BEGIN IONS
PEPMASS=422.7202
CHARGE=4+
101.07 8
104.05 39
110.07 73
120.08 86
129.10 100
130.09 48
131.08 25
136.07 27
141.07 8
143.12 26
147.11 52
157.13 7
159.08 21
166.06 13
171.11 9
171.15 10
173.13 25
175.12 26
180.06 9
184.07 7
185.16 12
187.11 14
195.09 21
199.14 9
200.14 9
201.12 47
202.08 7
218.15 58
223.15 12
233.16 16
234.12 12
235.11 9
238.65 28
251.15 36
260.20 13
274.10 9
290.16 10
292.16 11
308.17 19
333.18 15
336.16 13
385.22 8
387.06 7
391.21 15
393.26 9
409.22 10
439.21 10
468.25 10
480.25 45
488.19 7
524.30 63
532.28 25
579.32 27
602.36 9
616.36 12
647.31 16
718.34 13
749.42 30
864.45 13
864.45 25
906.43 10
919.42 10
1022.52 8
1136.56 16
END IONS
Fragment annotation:
y1: 147.11
y2: 218.15
y3: 333.18
y5: 602.36
y6: 749.42
y7: 864.45
y8 2+: 468.25
y9: 1022.52
y11: 1136.56
b4: 439.21
y1-H2O: 129.10
y1-NH3: 130.09
y2-H2O: 200.14
y2-NH3: 201.12
GGS-H2O internal: 184.07
GGS internal: 202.08
SAD internal: 274.10
LHG internal: 308.17
LRN(deam) internal: 385.22
DFLR internal: 532.28
imm M: 104.05
imm H: 110.07
imm F: 120.08
Potential peptides:
1. MLHGIGGSADFLRN(deam)AK (0.98)
Modifications: deamidation on N14; Formula: C73H118N22O22S; Theoretical neutral mass: 1686.8512 Da; Bonds covered: 10 of 15; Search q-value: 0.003; Source protein: Acetyl-CoA hydrolase (DASC09_051350, A0AAV5QSB4); Measured neutral mass: 1686.852 Da; Order taken from the database: M1-G4, L12-R13

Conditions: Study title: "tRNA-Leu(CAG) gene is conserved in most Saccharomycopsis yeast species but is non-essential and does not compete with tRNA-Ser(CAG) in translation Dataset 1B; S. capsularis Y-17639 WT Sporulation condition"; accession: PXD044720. Species sampled: Saccharomycopsis capsularis. Conditions of this sample: strain: Y-17639; genotype: wild type; material: cells; medium: YM agar; time: 24 days; condition: sporulation. enzyme=trypsin. Tandem mass spectra were obtained on Q Exactive. Where isotope peaks gave a fragment's charge, it was converted to its singly charged m/z.